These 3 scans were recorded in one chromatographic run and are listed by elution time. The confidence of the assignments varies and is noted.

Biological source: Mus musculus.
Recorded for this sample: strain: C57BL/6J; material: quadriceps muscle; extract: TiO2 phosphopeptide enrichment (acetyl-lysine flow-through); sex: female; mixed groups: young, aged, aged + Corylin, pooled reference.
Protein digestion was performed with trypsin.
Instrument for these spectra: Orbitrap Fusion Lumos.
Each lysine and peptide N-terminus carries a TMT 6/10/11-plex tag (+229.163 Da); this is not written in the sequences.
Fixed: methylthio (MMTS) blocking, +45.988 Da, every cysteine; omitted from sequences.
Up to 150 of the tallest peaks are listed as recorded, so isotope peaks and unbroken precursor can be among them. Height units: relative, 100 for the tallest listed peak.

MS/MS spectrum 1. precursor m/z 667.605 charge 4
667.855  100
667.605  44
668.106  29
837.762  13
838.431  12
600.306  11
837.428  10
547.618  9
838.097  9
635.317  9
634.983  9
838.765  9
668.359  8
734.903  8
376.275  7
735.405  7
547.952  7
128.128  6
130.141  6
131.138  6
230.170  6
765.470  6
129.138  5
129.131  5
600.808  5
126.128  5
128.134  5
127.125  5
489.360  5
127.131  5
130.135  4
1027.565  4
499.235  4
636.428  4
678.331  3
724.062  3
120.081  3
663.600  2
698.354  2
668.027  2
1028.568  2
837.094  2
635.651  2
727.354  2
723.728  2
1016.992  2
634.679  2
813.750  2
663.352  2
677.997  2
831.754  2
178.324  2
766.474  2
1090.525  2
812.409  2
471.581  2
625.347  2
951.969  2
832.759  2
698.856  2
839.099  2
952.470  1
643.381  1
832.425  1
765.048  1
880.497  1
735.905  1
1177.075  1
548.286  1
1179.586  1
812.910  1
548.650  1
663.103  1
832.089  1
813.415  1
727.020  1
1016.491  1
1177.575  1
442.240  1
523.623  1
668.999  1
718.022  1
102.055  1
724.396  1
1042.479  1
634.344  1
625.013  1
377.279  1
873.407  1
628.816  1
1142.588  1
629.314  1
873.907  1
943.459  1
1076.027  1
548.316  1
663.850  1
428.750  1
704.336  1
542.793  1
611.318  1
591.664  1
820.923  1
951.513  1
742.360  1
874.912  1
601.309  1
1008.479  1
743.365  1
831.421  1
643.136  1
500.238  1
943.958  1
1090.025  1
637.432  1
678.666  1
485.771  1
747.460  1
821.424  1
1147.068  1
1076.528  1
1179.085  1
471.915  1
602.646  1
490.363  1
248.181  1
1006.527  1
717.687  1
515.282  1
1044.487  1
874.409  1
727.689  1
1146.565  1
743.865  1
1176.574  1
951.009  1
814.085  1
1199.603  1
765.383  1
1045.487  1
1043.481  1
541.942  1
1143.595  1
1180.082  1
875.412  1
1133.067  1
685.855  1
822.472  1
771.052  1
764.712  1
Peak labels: y1 (376.275); y2 (489.360); y3 (636.428); y4 (765.470); y5 (880.497); y6 (1027.565); y7 (1142.588); y10++ (734.903); y14+++ (723.728); b3 (499.235); b4++ (428.750); b5++ (485.771); b6++ (542.793); b7 (1199.603); b7++ (600.306); b8++ (628.816); b9+++ (471.581); b11++ (820.923); b11+++ (547.618); b13++ (951.969); b13+++ (634.983); b14++ (1016.491); b14+++ (677.997); b15++ (1090.025); b15+++ (727.020); b16++ (1146.565); b16+++ (764.712); y4-H2O (747.460); b9-NH3++ (698.354); b11-NH3++ (812.409); b13-NH3++ (943.459); p-H2O++++ (663.103); p-NH3++++ (663.352); p++++ (667.605); internal DGRI (442.240); imm E (102.055); imm F (120.081); cleaved tag (230.170); reporter (126.128); reporter (127.125); reporter (127.131); reporter (128.128); reporter (128.134); reporter (129.131); reporter (129.138); reporter (130.135); reporter (130.141); reporter (131.138); y1 iso1 (377.279); b9+++ iso1 (471.915); y2 iso1 (490.363); b3 iso1 (500.238); b11+++ iso1 (547.952); b11+++ iso2 (548.286); b7++ iso1 (600.808); b7++ iso2 (601.309); b8++ iso1 (629.314); b13+++ iso1 (635.317); b13+++ iso2 (635.651); y3 iso1 (637.432); p-NH3++++ iso1 (663.600); p-NH3++++ iso2 (663.850); p++++ iso1 (667.855); p++++ iso2 (668.106); p++++ iso3 (668.359); b14+++ iso1 (678.331); b14+++ iso2 (678.666); b9-NH3++ iso1 (698.856); y14+++ iso1 (724.062); y14+++ iso2 (724.396); b15+++ iso1 (727.354); b15+++ iso2 (727.689); y10++ iso1 (735.405); y10++ iso2 (735.905); b16+++ iso1 (765.048); b16+++ iso2 (765.383); y4 iso1 (766.474); b11-NH3++ iso1 (812.910); b11-NH3++ iso2 (813.415); b11++ iso1 (821.424); b13-NH3++ iso1 (943.958); b13++ iso1 (952.470); b14++ iso1 (1016.992); y6 iso1 (1028.568); b15++ iso1 (1090.525); y7 iso1 (1143.595); b16++ iso1 (1147.068)
What it could be: {"D(-18.01)GDKNNDGRIDFDEFLK": "45%", "DGD(-18.01)KNNDGRIDFDEFLK": "45%"}
Positional isomers that this scan does not fully resolve.
Protein match: Troponin C, skeletal muscle (Tnnc2, P20801) | Taxon: Mus musculus | Measured neutral mass: 2666.391 Da

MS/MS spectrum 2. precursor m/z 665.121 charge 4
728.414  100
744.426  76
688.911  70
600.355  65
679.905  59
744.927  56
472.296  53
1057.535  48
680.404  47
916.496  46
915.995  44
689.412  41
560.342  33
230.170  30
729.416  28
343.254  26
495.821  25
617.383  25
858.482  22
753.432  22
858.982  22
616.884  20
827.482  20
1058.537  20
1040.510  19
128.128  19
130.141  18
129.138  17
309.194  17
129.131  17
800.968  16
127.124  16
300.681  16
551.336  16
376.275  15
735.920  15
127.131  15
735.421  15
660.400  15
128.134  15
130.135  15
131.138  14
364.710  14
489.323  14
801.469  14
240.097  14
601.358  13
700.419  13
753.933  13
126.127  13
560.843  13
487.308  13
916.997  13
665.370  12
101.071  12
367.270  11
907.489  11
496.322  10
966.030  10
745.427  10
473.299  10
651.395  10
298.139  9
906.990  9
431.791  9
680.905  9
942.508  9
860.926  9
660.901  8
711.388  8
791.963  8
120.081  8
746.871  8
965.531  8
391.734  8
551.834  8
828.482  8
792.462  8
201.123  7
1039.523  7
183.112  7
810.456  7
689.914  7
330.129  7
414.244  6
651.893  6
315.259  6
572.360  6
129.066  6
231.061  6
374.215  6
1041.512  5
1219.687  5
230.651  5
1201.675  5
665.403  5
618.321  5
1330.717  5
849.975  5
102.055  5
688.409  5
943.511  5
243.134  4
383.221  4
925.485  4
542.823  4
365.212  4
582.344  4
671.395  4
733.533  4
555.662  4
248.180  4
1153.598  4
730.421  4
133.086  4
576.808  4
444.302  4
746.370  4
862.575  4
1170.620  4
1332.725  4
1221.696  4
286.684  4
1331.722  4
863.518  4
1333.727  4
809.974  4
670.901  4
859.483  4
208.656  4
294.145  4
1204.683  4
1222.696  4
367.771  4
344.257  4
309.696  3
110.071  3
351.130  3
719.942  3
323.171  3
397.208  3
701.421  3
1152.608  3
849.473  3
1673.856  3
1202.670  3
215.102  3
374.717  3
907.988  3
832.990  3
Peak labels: y1 (376.275); y2 (733.533); y2++ (367.270); y3 (862.575); y3++ (431.791); y4++ (495.821); y5++ (560.342); y6++ (616.884); y7++ (651.395); y8++ (679.905); y9++ (744.426); y10++ (800.968); y11++ (858.482); y12++ (915.995); y13++ (965.531); b1 (343.254); b2 (472.296); b3 (600.355); b4 (728.414); b5 (827.482); b6 (942.508); b7 (1057.535); b8 (1170.620); y4-NH3++ (487.308); y5-H2O++ (551.336); y8-H2O++ (670.901); y8-NH3++ (671.395); y9-H2O++ (735.421); y9-NH3++ (735.920); y10-H2O++ (791.963); y11-H2O++ (849.473); y11-NH3++ (849.975); y12-H2O++ (906.990); b3-H2O (582.344); b4-NH3 (711.388); b5-NH3 (810.456); b6-NH3 (925.485); b7-H2O (1039.523); b7-NH3 (1040.510); b8-H2O (1152.608); b8-NH3 (1153.598); a1 (315.259); a2 (444.302); a3 (572.360); a4 (700.419); internal S(-18.01)L (183.112); internal VD (215.102); internal DD (231.061); internal LE (243.134); internal VDD (330.129); imm Q (101.071); imm E (102.055); cleaved tag (230.170); reporter (126.127); reporter (127.124); reporter (127.131); reporter (128.128); reporter (128.134); reporter (129.131); reporter (129.138); reporter (130.135); reporter (130.141); reporter (131.138); b1 iso1 (344.257); y2++ iso1 (367.771); b2 iso1 (473.299); y4++ iso1 (496.322); y5-H2O++ iso1 (551.834); y5++ iso1 (560.843); b3 iso1 (601.358); y6++ iso1 (617.383); y7++ iso1 (651.893); y8++ iso1 (680.404); y8++ iso2 (680.905); a4 iso1 (701.421); b4 iso1 (729.416); b4 iso2 (730.421); y9++ iso1 (744.927); y9++ iso2 (745.427); y10-H2O++ iso1 (792.462); y10++ iso1 (801.469); b5 iso1 (828.482); y11++ iso1 (858.982); y11++ iso2 (859.483); y12-H2O++ iso1 (907.489); y12-H2O++ iso2 (907.988); y12++ iso1 (916.496); y12++ iso2 (916.997); b6 iso1 (943.511); y13++ iso1 (966.030); b7-NH3 iso1 (1041.512); b7 iso1 (1058.537)
What it could be: {"LEQQVDDLEGS(-18.01)LEQEKK": "70%", "LEQQVDDLE(-18.01)GSLEQEKK": "15%"}
Positional isomers that this scan does not fully resolve.
Measured neutral mass: 2656.455 Da

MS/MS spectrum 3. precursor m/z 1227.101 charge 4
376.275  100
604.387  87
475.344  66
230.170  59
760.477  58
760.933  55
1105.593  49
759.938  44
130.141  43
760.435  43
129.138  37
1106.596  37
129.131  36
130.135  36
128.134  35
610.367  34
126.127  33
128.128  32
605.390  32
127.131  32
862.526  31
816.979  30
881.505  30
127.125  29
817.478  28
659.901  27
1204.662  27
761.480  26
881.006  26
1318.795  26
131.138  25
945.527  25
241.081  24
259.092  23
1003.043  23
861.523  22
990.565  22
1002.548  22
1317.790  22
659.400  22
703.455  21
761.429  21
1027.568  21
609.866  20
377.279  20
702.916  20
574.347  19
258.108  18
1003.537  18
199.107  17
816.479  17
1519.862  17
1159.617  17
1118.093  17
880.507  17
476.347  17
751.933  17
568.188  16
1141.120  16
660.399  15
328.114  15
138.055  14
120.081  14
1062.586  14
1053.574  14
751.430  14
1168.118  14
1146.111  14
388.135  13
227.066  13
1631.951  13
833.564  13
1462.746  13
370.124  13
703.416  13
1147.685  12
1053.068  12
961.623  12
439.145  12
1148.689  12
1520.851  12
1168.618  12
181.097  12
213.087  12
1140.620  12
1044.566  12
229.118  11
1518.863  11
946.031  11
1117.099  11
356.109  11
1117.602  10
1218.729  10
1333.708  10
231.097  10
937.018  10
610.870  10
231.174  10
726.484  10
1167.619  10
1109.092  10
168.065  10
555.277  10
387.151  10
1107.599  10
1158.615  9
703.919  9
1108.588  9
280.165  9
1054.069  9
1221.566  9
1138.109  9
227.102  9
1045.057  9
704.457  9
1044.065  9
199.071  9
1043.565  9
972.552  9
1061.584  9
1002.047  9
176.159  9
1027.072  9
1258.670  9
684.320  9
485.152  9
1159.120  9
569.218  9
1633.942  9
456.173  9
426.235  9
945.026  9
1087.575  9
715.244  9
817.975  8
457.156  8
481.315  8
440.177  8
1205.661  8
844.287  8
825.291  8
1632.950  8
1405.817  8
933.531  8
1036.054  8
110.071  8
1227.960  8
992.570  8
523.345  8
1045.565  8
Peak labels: y1 (376.275); y2 (475.344); y3 (604.387); y4 (703.455); y5 (760.477); y6 (861.523); y7 (990.565); y8 (1105.593); y9 (1204.662); y10 (1333.708); y11 (1462.746); b3 (833.564); b4 (961.623); b4++ (481.315); b6 (1147.685); b6++ (574.347); b7 (1218.729); b7++ (609.866); b8 (1317.790); b8++ (659.400); b9++ (702.916); b10 (1518.863); b10++ (759.938); b11 (1631.951); b11++ (816.479); b12++ (880.507); b13++ (945.026); b14++ (1002.047); y7-H2O (972.552); y8-H2O (1087.575); b10-NH3++ (751.430); b15-H2O++ (1043.565); internal PT-H2O (181.097); internal PT (199.107); internal ET-H2O (213.087); internal EV (229.118); internal ET (231.097); internal EE-H2O (241.081); internal QE (258.108); internal EE (259.092); internal EEE-H2O (370.124); internal QEE (387.151); internal EEE (388.135); internal PTVQ (426.235); internal PTVQE (555.277); internal PTVQEE (684.320); imm F (120.081); cleaved tag (230.170); reporter (126.127); reporter (127.125); reporter (127.131); reporter (128.128); reporter (128.134); reporter (129.131); reporter (129.138); reporter (130.135); reporter (130.141); reporter (131.138); cleaved tag iso1 (231.174); y1 iso1 (377.279); y2 iso1 (476.347); y3 iso1 (605.390); b7++ iso1 (610.367); b7++ iso2 (610.870); b8++ iso1 (659.901); b8++ iso2 (660.399); b9++ iso1 (703.416); b9++ iso2 (703.919); y4 iso1 (704.457); b10-NH3++ iso1 (751.933); b10++ iso1 (760.435); b10++ iso2 (760.933); b10++ iso3 (761.429); y5 iso1 (761.480); b11++ iso1 (816.979); b11++ iso2 (817.478); b11++ iso3 (817.975); y6 iso1 (862.526); b12++ iso1 (881.006); b12++ iso2 (881.505); b13++ iso1 (945.527); b13++ iso2 (946.031); b14++ iso1 (1002.548); b14++ iso2 (1003.043); b14++ iso3 (1003.537); b15-H2O++ iso1 (1044.065); b15-H2O++ iso2 (1044.566); y8 iso1 (1106.596); y8 iso2 (1107.599); b6 iso1 (1148.689); y9 iso1 (1205.661); b8 iso1 (1318.795); b10 iso1 (1519.862); b11 iso1 (1632.950); b11 iso2 (1633.942)
What it could be: {"FKVQGEAVSNIQENTQT(+79.97)PTVQEESEEEEVDETGVEVK selected as M+2": "35%", "FKVQGEAVSNIQENT(+79.97)QTPTVQEESEEEEVDETGVEVK selected as M+2": "20%", "FKVQGEAVSNIQENTQTPTVQEES(+79.97)EEEEVDETGVEVK selected as M+2": "15%", "FKVQGEAVSNIQENTQTPT(+79.97)VQEESEEEEVDETGVEVK selected as M+2": "10%"}
Positional isomers that this scan does not fully resolve.
Measured neutral mass: 4904.375 Da (M+2 peak)